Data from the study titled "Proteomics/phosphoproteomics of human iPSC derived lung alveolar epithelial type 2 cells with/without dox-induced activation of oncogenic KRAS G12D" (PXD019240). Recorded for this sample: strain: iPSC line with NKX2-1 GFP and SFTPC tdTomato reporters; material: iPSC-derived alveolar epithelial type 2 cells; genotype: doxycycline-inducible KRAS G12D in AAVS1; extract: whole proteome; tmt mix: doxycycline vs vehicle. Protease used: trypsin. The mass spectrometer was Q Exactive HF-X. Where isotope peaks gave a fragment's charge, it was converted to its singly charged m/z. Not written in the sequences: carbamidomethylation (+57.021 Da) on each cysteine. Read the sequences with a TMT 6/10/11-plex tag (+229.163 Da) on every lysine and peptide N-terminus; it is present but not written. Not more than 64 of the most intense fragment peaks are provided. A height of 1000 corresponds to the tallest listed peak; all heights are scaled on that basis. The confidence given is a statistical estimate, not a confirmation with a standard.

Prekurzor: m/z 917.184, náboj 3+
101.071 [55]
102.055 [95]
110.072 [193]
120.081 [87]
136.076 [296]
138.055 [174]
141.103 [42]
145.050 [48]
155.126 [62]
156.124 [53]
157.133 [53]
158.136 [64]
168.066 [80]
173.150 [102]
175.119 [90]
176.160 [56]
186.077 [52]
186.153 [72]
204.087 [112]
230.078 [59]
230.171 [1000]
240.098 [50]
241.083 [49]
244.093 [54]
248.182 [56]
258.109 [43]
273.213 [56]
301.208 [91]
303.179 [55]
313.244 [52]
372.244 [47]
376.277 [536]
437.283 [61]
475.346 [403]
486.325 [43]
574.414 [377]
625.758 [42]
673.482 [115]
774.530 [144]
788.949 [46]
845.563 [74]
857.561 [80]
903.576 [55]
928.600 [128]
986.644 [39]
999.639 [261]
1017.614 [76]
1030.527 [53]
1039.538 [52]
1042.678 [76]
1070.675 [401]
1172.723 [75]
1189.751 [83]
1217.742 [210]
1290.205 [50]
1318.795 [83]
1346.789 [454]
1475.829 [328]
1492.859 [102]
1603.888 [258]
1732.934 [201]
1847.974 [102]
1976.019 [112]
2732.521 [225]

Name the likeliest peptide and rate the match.
AAQKAAAFEEQENETVVVK, 99%

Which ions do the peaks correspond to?
101.071	imm Q
102.055	imm E
120.081	imm F
230.171	intact tag
240.098	int(EQ-H2O)
244.093	int(EN)
258.109	int(EQ)
273.213	a1
301.208	b1
372.244	b2
376.277	y1
475.346	y2
486.325	int(QK)
574.414	y3
673.482	y4
774.530	y5
857.561	b4
903.576	y6
928.600	b5
999.639	b6
1017.614	y7
1030.527	b15-NH3++
1042.678	a7
1070.675	b7
1189.751	a8
1217.742	b8
1318.795	a9
1346.789	b9
1475.829	b10
1603.888	b11
1732.934	b12
1976.019	b14

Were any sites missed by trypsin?
1 missed: after K4.

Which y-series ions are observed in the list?
y1, y2, y3, y4, y5, y6 and y7.

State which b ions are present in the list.
b1, b2, b4, b5, b6, b7, b8, b9, b10, b11, b12 and b14.

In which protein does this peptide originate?
Talin-1 (TLN1, Q9Y490), residues 2473 to 2491.